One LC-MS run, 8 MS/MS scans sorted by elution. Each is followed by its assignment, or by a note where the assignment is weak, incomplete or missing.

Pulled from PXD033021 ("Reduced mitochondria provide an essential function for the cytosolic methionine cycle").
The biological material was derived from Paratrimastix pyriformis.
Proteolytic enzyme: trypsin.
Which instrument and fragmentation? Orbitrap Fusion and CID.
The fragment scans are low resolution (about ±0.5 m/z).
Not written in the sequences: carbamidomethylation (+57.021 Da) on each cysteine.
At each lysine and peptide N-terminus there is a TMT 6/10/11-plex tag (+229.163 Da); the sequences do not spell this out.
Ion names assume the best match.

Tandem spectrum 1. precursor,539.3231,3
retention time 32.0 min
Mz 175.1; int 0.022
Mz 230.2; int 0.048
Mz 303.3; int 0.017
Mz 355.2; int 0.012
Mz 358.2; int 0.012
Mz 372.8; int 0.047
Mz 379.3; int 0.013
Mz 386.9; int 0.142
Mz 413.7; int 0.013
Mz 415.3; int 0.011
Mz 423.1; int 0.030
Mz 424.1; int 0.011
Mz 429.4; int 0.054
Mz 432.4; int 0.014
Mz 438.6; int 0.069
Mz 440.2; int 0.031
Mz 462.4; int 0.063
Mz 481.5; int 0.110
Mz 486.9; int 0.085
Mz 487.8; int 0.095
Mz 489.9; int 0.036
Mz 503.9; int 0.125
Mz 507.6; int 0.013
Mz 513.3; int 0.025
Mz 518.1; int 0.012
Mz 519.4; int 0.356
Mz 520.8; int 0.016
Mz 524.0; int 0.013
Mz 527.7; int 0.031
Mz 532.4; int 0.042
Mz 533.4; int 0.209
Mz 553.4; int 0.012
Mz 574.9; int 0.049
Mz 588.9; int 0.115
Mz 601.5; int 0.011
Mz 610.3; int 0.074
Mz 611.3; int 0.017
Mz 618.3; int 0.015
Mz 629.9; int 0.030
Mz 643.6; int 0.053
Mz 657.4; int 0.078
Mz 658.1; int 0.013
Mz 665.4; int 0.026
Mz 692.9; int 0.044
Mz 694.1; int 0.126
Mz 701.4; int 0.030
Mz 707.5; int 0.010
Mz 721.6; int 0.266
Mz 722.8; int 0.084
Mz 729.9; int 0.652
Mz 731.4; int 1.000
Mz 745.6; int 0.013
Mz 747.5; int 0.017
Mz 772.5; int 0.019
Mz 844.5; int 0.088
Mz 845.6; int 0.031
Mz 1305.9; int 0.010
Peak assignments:
m/z 175.1: y1 +R
m/z 440.2: y4 +HAG
m/z 610.3: y6 +GL
m/z 844.5: y8 +PH
m/z 629.9: y10(2+) +GK
m/z 665.4: y11(2+) +A
m/z 386.9: b4(2+)
m/z 503.9: b6(2+) +PH
m/z 532.4: b7(2+) +G
m/z 588.9: b8(2+) +L
m/z 657.4: b9(2+) +H
m/z 692.9: b10(2+) +A
m/z 462.4: b10(3+)
m/z 721.6: b11(2+) +G
m/z 481.5: b11(3+)
m/z 533.4: precursor-18(3+)
m/z 611.3: y6 iso1
m/z 845.6: y8 iso1
Interpretation: GAGKPHGLHAGR 0.99
Mods: only the fixed ones | Explained intensity: 32% | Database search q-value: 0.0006 | Observed mass: 1614.947 Da

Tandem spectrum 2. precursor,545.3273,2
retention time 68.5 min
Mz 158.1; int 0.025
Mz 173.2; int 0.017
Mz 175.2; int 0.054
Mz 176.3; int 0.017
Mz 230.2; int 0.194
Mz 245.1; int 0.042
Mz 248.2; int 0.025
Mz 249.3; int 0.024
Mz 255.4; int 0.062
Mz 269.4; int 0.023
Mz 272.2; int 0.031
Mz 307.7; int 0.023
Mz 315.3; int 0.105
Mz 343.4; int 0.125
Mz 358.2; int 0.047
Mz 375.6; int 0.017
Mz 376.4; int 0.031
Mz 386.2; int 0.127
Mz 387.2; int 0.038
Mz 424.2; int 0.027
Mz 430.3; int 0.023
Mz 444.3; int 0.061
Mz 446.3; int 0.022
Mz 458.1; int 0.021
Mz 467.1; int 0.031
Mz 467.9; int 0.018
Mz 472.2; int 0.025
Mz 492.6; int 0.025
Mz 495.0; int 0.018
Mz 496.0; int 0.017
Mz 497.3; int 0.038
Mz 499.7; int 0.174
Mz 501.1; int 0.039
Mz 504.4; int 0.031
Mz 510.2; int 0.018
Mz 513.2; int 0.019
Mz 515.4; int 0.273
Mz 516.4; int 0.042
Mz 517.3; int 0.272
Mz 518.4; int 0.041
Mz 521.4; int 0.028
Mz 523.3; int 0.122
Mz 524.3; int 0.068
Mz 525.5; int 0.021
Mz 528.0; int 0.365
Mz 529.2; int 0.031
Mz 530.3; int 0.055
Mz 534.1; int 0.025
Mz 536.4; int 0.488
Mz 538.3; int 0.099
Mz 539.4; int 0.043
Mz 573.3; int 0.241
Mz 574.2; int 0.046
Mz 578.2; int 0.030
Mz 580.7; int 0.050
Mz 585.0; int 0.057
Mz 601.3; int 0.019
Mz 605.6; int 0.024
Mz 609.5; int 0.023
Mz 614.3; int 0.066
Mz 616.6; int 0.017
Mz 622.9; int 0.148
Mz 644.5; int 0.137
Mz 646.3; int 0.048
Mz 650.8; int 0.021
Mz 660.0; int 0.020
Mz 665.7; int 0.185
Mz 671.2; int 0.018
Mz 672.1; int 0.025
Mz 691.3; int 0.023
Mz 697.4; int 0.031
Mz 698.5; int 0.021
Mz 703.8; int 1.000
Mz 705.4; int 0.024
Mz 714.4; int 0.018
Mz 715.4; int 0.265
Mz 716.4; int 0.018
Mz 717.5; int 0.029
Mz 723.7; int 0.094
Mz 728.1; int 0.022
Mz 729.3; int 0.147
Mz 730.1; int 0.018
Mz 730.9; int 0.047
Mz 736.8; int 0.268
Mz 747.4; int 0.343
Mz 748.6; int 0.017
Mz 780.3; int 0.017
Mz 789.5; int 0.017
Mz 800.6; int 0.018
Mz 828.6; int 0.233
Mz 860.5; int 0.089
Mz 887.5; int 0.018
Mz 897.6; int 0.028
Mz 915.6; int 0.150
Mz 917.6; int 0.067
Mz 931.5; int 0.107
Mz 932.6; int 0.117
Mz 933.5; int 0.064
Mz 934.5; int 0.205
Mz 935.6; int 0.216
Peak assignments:
m/z 175.2: y1 +R
m/z 446.3: y4 +ALS
m/z 517.3: y5 +A
m/z 747.4: y7 +TE
m/z 343.4: b1 +L
m/z 444.3: b2 +T
m/z 573.3: b3 +E
m/z 644.5: b4 +A
m/z 715.4: b5 +A
m/z 828.6: b6 +L
m/z 915.6: b7 +S
m/z 158.1: y1-17
m/z 245.1: y2-17
m/z 358.2: y3-17
m/z 697.4: b5-18
m/z 897.6: b7-18
m/z 315.3: a1
m/z 536.4: precursor-18(2+)
m/z 518.4: y5 iso1
m/z 574.2: b3 iso1
m/z 716.4: b5 iso1
m/z 748.6: y7 iso1
Interpretation: LTEAALSR 0.99
Mods: only the fixed ones | Explained intensity: 33% | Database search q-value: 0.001 | Observed mass: 1088.640 Da

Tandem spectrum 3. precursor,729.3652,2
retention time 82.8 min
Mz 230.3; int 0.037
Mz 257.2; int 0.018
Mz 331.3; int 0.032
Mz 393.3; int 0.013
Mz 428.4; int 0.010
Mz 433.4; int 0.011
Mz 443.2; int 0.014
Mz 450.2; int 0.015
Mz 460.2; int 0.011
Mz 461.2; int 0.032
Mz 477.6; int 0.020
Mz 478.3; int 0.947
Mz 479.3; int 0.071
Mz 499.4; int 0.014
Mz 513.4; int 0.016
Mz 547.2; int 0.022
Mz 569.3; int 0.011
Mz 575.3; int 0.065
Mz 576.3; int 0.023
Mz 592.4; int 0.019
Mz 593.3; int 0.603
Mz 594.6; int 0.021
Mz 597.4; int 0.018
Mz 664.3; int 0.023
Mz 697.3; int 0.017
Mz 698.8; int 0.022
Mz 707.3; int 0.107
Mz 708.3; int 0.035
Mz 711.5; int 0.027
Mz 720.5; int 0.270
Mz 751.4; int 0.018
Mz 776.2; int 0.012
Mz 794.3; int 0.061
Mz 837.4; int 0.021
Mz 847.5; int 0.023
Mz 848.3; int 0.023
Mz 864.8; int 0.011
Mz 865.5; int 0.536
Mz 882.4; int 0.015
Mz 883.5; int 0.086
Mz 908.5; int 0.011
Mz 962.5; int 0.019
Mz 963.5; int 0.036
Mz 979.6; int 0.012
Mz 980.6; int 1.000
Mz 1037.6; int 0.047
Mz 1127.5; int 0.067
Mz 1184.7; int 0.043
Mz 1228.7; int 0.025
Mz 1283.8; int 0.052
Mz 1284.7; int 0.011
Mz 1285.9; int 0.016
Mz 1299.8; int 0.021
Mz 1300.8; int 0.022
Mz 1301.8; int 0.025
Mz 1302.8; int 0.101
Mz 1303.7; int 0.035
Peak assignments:
m/z 593.3: y5
m/z 664.3: y6 +A
m/z 865.5: y8 +NS
m/z 980.6: y9 +D
m/z 1127.5: y10 +F
m/z 331.3: b1 +T
m/z 707.3: b4 +FDN
m/z 794.3: b5 +S
m/z 1037.6: b8 +AN[Deamidated]G
m/z 1184.7: b9 +F
m/z 1283.8: b10 +V
m/z 837.4: a6
m/z 478.3: y4 or b2
m/z 720.5: precursor-18(2+)
m/z 708.3: b4 iso1
m/z 1284.7: b10 iso1
Interpretation: TFDNSAN[Deamidated]GFVR 0.45
Observed mass: 1456.716 Da

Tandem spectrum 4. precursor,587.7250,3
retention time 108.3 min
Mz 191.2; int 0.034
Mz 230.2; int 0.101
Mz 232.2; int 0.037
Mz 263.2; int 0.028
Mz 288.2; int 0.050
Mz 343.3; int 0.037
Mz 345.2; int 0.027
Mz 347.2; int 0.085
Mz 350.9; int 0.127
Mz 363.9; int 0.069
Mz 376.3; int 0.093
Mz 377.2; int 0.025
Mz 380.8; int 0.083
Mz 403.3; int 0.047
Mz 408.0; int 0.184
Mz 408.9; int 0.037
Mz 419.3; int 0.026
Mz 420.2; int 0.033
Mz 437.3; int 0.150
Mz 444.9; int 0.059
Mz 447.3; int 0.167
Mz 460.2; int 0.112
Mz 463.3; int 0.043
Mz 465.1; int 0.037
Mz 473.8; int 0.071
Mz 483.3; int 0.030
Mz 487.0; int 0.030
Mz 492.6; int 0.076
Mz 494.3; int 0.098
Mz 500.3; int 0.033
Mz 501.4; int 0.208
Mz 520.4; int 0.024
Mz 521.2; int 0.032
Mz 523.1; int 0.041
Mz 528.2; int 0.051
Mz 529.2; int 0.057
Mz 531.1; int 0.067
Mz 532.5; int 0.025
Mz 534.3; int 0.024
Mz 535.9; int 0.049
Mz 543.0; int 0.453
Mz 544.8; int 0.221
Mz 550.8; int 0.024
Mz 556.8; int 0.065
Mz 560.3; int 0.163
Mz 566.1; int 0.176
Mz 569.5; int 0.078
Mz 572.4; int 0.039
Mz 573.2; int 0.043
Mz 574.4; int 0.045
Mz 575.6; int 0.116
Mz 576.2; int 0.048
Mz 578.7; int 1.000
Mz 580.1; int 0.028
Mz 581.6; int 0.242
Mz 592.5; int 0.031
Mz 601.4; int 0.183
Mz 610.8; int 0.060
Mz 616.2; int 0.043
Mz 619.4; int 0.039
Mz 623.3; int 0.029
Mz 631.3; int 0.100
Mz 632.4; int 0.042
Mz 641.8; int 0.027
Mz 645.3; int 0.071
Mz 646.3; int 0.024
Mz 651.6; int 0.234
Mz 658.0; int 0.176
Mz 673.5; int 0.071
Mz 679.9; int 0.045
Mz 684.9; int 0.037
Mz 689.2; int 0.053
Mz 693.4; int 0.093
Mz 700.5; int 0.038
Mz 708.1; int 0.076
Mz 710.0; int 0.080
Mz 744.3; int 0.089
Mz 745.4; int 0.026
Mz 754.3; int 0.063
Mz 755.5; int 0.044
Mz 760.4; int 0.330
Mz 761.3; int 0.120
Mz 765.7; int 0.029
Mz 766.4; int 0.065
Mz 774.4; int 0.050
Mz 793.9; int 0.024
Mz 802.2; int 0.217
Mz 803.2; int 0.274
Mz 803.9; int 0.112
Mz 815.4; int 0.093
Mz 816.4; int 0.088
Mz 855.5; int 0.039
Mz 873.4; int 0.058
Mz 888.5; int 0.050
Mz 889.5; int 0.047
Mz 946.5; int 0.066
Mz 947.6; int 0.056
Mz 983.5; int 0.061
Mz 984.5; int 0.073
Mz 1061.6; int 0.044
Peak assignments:
m/z 376.3: y1 +K
m/z 447.3: y2 +A
m/z 560.3: y3 +L
m/z 673.5: y4 +L
m/z 774.4: y5 +T
m/z 1061.6: y7 +PW[Trp->Kynurenin]
m/z 343.3: b1 +I
m/z 700.5: b2 +K
m/z 350.9: b2(2+)
m/z 494.3: b4(2+) +PW[Trp->Kynurenin]
m/z 544.8: b5(2+) +T
m/z 601.4: b6(2+) +L
m/z 658.0: b7(2+) +L
m/z 693.4: b8(2+) +A
m/z 377.2: y1 iso1
Interpretation: IKPW[Trp->Kynurenin]TLLAK 0.90
Mods: oxidation to kynurenine on W4 | Explained intensity: 18% | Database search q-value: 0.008 | Observed mass: 1760.153 Da

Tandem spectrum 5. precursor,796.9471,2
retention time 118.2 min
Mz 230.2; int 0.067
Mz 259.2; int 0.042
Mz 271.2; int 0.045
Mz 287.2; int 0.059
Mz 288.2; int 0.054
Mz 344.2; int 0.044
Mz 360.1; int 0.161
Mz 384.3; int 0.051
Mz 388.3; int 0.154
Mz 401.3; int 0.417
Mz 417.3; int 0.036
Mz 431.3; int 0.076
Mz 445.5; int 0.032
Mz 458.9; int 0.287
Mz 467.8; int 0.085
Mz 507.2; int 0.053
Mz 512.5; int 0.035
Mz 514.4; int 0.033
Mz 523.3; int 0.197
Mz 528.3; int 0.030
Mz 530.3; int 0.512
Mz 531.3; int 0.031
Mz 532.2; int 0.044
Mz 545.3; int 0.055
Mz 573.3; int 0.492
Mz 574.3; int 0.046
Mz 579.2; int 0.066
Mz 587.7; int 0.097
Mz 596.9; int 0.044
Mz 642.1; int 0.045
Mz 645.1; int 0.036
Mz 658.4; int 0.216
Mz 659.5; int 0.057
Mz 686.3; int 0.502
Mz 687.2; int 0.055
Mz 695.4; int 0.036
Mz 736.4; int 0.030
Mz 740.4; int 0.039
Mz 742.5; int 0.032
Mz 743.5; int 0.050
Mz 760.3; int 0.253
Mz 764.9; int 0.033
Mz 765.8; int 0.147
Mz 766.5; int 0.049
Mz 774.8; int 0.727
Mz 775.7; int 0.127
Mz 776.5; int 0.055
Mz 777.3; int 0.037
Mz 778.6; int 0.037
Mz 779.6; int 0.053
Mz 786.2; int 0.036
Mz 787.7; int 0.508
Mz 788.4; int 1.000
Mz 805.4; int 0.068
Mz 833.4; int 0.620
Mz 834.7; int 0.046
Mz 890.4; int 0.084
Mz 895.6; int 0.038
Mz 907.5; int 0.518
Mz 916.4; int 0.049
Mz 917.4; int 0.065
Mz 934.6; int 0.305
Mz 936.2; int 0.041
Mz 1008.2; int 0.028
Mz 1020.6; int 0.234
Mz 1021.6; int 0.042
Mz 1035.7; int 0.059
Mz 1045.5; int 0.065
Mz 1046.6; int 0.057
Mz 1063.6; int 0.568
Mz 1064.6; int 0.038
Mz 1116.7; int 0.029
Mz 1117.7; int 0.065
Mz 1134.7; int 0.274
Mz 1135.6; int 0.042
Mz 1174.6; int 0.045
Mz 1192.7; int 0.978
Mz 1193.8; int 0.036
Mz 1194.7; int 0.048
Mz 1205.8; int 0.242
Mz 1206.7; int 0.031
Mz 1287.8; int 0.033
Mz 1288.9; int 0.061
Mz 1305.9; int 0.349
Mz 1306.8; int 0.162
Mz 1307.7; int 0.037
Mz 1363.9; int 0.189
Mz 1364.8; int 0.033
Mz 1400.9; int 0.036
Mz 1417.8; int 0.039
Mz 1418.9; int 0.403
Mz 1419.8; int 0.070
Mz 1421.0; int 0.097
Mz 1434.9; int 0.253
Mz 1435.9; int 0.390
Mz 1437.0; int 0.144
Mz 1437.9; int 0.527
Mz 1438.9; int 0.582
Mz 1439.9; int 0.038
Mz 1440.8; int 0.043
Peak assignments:
m/z 401.3: y3 +ILR
m/z 530.3: y4 +E
m/z 760.3: y6 +TE
m/z 907.5: y7 +F
m/z 1020.6: y8 +L
m/z 1134.7: y9 +N
m/z 1205.8: y10 +A
m/z 287.2: b1 +G
m/z 388.3: b2 +T
m/z 573.3: b4 +AN
m/z 686.3: b5 +L
m/z 833.4: b6 +F
m/z 934.6: b7 +T
m/z 1063.6: b8 +E
m/z 1192.7: b9 +E
m/z 1305.9: b10 +I
m/z 1418.9: b11 +L
m/z 271.2: y2-17
m/z 384.3: y3-17
m/z 512.5: y4-18
m/z 742.5: y6-18
m/z 890.4: y7-17
m/z 1116.7: y9-18
m/z 1117.7: y9-17
m/z 1045.5: b8-18
m/z 1174.6: b9-18
m/z 1287.8: b10-18
m/z 1400.9: b11-18
m/z 259.2: a1
m/z 360.1: a2
m/z 431.3: a3
m/z 545.3: a4
m/z 658.4: a5
m/z 788.4: precursor-18(2+)
m/z 531.3: y4 iso1
m/z 574.3: b4 iso1
m/z 687.2: b5 iso1
m/z 1021.6: y8 iso1
m/z 1064.6: b8 iso1
m/z 1135.6: y9 iso1
m/z 1193.8: b9 iso1
m/z 1206.7: y10 iso1
m/z 1419.8: b11 iso1
Interpretation: GTANLFTEEILR 0.99
Mods: only the fixed ones | Explained intensity: 59% | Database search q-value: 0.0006 | Observed mass: 1591.880 Da

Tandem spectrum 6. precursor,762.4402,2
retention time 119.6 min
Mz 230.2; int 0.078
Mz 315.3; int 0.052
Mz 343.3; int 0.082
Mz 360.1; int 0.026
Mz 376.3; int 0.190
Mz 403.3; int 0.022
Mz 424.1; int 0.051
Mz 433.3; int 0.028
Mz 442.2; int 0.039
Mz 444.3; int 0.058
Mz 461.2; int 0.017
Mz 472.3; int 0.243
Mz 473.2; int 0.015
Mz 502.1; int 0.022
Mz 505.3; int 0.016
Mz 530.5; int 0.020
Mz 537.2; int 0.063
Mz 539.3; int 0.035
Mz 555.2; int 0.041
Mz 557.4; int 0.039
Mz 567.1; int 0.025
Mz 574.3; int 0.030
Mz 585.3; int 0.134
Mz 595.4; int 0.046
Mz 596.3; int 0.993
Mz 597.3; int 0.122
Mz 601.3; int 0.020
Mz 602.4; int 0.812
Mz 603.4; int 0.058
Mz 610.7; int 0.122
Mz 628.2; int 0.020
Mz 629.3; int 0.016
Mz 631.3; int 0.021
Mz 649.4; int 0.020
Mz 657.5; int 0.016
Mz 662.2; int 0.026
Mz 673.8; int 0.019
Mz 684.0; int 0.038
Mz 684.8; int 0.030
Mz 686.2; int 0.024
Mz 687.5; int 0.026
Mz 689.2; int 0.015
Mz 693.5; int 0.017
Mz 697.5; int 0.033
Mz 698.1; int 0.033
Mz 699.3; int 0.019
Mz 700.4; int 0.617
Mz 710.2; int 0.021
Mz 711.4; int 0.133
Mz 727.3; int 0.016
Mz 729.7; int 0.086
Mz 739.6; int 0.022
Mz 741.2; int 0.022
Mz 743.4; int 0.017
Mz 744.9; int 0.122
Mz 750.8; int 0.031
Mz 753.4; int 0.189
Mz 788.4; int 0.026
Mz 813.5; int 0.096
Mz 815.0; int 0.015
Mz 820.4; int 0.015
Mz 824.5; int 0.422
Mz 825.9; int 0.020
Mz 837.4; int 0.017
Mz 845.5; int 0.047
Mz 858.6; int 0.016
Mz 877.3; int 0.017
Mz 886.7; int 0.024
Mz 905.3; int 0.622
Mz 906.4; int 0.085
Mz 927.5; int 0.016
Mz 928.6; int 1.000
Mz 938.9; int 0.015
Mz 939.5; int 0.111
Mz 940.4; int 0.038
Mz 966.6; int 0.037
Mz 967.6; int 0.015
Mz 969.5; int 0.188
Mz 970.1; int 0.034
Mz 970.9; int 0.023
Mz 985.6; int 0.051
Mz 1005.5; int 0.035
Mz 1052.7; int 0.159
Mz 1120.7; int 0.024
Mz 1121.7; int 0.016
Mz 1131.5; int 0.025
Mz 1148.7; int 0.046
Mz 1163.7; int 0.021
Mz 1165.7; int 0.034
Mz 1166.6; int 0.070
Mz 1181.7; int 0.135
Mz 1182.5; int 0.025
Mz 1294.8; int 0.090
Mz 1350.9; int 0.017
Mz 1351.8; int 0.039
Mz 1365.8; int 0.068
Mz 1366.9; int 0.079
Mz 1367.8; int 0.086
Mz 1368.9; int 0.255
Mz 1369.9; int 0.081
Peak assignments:
m/z 376.3: y1 +K
m/z 539.3: y2 +Y
m/z 596.3: y3 +G
m/z 711.4: y4 +N[Deamidated]
m/z 824.5: y5 +L
m/z 939.5: y6 +D
m/z 1052.7: y7 +I
m/z 1181.7: y8 +E
m/z 343.3: b1 +L
m/z 472.3: b2 +E
m/z 585.3: b3 +I
m/z 700.4: b4 +D
m/z 813.5: b5 +L
m/z 928.6: b6 +N[Deamidated]
m/z 985.6: b7 +G
m/z 1148.7: b8 +Y
m/z 1163.7: y8-18
m/z 315.3: a1
m/z 444.3: a2
m/z 557.4: a3
m/z 753.4: precursor-18(2+)
m/z 473.2: b2 iso1
m/z 597.3: y3 iso1
m/z 940.4: y6 iso1
Interpretation: LEIDLN[Deamidated]GYK 0.99
Mods: deamidation on N6 | Explained intensity: 53% | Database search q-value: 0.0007 | Observed mass: 1522.866 Da

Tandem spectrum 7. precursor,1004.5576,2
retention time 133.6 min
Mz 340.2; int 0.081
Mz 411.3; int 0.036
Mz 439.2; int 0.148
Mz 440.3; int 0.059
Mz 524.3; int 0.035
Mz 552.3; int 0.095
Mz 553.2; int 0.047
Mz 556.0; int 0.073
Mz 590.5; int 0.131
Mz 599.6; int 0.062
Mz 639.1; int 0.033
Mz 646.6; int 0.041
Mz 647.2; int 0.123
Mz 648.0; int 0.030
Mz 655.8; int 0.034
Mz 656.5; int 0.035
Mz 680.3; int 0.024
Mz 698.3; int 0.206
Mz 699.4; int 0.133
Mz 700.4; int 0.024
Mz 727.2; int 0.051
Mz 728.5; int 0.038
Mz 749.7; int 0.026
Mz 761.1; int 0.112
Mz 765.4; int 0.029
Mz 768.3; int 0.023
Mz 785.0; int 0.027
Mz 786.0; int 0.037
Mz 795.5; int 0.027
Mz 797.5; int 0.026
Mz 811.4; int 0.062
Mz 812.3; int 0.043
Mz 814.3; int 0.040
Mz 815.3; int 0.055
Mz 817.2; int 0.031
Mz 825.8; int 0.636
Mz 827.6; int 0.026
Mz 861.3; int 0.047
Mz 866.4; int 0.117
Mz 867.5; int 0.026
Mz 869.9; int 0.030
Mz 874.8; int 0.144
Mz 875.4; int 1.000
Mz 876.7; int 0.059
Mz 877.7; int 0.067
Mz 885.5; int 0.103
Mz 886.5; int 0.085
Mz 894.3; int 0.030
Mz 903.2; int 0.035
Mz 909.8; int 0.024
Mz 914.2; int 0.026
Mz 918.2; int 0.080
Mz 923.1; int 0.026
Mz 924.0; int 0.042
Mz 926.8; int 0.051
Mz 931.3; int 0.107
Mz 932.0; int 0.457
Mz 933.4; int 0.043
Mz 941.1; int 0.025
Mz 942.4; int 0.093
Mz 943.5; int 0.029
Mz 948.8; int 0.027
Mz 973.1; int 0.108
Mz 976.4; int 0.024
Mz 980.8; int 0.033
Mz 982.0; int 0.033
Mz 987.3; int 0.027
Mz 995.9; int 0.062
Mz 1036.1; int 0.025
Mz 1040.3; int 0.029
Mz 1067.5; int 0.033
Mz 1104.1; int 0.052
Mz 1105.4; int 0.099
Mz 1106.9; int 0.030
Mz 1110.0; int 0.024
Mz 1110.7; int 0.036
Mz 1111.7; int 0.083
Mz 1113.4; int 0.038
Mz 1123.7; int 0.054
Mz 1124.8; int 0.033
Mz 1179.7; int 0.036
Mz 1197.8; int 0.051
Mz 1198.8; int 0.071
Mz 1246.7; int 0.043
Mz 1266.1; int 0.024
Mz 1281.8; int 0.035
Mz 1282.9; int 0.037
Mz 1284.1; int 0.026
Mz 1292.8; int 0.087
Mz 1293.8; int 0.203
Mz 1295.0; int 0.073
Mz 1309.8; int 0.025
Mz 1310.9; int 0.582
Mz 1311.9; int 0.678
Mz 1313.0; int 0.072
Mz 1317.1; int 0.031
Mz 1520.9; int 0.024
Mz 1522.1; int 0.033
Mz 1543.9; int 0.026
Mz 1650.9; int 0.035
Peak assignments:
m/z 698.3: y6
m/z 811.4: y7 +L
m/z 1123.7: y11
m/z 814.3: b5
m/z 885.5: b6 +A
m/z 942.4: b7 +G
m/z 1110.7: b9 +PA
m/z 1310.9: b11 +SL
m/z 1520.9: b13 +PL
m/z 761.1: b13(2+)
m/z 825.8: b14(2+) +E
m/z 875.4: b15(2+) +V
m/z 680.3: y6-18
m/z 797.5: b5-17
m/z 1179.7: b10-18
m/z 590.5: b10-18(2+)
m/z 1292.8: b11-18
m/z 1293.8: b11-17
m/z 552.3: a3
m/z 943.5: b7 iso1
m/z 1124.8: y11 iso1
Interpretation: VHNFSAGPASLPLEVLQ 0.99
Mods: only the fixed ones | Explained intensity: 42% | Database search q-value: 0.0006 | Observed mass: 2007.101 Da

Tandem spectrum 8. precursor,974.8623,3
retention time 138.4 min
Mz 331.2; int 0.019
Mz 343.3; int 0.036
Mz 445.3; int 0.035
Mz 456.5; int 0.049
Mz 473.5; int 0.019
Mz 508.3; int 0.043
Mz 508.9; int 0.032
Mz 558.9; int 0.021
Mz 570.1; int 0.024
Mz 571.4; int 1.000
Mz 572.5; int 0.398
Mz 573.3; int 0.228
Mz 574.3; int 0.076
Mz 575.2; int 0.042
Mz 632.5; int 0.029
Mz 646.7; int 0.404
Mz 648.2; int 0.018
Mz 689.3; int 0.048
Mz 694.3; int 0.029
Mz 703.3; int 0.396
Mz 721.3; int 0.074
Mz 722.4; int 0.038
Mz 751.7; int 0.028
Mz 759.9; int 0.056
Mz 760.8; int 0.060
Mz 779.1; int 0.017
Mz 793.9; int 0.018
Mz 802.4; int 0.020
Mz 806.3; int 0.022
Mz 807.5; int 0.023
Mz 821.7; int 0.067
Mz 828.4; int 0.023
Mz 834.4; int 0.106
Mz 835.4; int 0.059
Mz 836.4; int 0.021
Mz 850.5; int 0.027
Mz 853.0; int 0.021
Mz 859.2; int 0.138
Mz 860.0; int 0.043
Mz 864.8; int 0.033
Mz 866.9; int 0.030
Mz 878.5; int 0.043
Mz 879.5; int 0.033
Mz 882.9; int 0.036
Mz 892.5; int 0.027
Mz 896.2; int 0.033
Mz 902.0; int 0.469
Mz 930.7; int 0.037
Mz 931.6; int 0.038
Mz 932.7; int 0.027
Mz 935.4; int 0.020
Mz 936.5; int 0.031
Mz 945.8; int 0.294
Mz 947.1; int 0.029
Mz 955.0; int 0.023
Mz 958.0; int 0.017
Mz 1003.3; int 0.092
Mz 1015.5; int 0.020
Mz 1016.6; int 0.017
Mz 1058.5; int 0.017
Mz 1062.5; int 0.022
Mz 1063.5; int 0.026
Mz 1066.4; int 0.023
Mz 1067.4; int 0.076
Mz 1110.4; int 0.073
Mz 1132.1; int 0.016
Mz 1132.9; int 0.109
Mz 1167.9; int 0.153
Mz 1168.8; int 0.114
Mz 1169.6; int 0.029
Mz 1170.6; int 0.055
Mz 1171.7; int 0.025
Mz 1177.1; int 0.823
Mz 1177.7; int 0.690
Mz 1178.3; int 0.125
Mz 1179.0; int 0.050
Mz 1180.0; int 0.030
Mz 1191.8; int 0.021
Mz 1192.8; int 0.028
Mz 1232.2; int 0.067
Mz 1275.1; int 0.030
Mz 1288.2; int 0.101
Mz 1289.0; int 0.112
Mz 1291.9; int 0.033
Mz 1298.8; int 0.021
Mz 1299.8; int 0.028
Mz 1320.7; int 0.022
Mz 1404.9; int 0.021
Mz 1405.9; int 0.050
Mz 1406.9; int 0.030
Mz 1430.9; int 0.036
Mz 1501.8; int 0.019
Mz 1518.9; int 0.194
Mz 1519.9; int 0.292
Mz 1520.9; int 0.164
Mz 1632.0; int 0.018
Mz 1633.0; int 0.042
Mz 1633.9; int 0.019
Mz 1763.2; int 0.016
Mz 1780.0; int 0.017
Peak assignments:
m/z 1062.5: y7
m/z 1191.8: y8 +E
m/z 1320.7: y9 +E
m/z 1518.9: y11 +PT
m/z 759.9: y11(2+)
m/z 1632.0: y12 +L
m/z 1177.1: y18(2+)
m/z 343.3: b1 +L
m/z 456.5: b2 +L
m/z 571.4: b3 +D
m/z 878.5: b6 +PPL
m/z 1015.5: b7 +H
m/z 508.3: b7(2+)
m/z 1291.9: b9 +EF
m/z 646.7: b9(2+)
m/z 1404.9: b10 +L
m/z 703.3: b10(2+)
m/z 1501.8: b11 +P
m/z 1288.2: b18(2+)
m/z 859.2: b18(3+)
m/z 445.3: y4-17
m/z 572.5: b3 iso1
Interpretation: LLDPPLHEFLPTEEKDQIQMA 0.99
Mods: only the fixed ones | Explained intensity: 43% | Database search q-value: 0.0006 | Observed mass: 2921.565 Da